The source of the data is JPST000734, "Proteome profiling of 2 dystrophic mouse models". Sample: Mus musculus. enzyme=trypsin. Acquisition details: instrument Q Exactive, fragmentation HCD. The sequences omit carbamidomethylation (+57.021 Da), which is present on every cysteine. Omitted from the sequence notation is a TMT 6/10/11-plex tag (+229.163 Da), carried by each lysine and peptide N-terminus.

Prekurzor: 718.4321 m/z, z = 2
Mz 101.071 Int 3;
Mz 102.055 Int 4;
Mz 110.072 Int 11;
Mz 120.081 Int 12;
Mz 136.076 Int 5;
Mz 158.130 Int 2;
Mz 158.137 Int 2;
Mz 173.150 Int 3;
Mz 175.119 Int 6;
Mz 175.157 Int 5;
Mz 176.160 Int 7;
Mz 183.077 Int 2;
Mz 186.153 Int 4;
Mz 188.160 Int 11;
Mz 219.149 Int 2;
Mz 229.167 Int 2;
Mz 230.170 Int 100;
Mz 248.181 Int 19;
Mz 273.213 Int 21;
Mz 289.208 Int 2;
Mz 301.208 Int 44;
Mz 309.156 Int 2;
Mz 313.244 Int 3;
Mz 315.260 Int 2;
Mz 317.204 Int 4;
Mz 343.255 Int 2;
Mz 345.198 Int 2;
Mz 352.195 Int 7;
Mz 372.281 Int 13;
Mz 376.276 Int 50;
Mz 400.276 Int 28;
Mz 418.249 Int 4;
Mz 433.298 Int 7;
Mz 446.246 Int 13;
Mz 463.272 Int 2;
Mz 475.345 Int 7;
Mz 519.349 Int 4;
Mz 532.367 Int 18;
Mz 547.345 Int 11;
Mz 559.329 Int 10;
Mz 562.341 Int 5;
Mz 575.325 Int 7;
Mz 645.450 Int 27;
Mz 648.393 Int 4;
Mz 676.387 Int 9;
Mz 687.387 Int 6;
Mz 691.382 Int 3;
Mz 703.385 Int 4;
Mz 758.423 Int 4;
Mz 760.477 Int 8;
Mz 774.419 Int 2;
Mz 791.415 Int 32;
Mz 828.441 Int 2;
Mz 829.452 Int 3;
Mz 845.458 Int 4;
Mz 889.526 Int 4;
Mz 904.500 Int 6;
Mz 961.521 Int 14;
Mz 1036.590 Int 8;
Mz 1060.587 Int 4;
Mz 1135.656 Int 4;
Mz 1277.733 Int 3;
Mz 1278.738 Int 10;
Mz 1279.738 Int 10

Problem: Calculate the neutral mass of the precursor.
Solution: Neutral mass = 2 × (m/z − 1.00728) = 1434.850 Da.

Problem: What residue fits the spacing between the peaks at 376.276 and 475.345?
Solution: A gap of 99.069 fits valine (V), residue mass 99.068.

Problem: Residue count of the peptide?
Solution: 9 residues.

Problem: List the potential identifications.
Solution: AVFEDLGVK
Match probability: 99%
Alternative assignments: none in contention

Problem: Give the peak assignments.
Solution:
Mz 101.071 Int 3 ?;
Mz 102.055 Int 4 immonium E;
Mz 110.072 Int 11 ?;
Mz 120.081 Int 12 immonium F;
Mz 136.076 Int 5 ?;
Mz 158.130 Int 2 ?;
Mz 158.137 Int 2 ?;
Mz 173.150 Int 3 ?;
Mz 175.119 Int 6 ?;
Mz 175.157 Int 5 ?;
Mz 176.160 Int 7 ?;
Mz 183.077 Int 2 ?;
Mz 186.153 Int 4 ?;
Mz 188.160 Int 11 ?;
Mz 219.149 Int 2 ?;
Mz 229.167 Int 2 ?;
Mz 230.170 Int 100 whole tag;
Mz 248.181 Int 19 ?;
Mz 273.213 Int 21 a1;
Mz 289.208 Int 2 ?;
Mz 301.208 Int 44 b1;
Mz 309.156 Int 2 ?;
Mz 313.244 Int 3 ?;
Mz 315.260 Int 2 ?;
Mz 317.204 Int 4 ?;
Mz 343.255 Int 2 ?;
Mz 345.198 Int 2 ?;
Mz 352.195 Int 7 ?;
Mz 372.281 Int 13 a2;
Mz 376.276 Int 50 y1;
Mz 400.276 Int 28 b2;
Mz 418.249 Int 4 ?;
Mz 433.298 Int 7 ?;
Mz 446.246 Int 13 ?;
Mz 463.272 Int 2 ?;
Mz 475.345 Int 7 y2;
Mz 519.349 Int 4 a3;
Mz 532.367 Int 18 y3;
Mz 547.345 Int 11 b3;
Mz 559.329 Int 10 y8-H2O++;
Mz 562.341 Int 5 ?;
Mz 575.325 Int 7 ?;
Mz 645.450 Int 27 y4;
Mz 648.393 Int 4 a4;
Mz 676.387 Int 9 b4;
Mz 687.387 Int 6 ?;
Mz 691.382 Int 3 ?;
Mz 703.385 Int 4 ?;
Mz 758.423 Int 4 ?;
Mz 760.477 Int 8 y5;
Mz 774.419 Int 2 ?;
Mz 791.415 Int 32 b5;
Mz 828.441 Int 2 ?;
Mz 829.452 Int 3 ?;
Mz 845.458 Int 4 ?;
Mz 889.526 Int 4 y6;
Mz 904.500 Int 6 b6;
Mz 961.521 Int 14 b7;
Mz 1036.590 Int 8 y7;
Mz 1060.587 Int 4 b8;
Mz 1135.656 Int 4 y8;
Mz 1277.733 Int 3 ?;
Mz 1278.738 Int 10 ?;
Mz 1279.738 Int 10 ?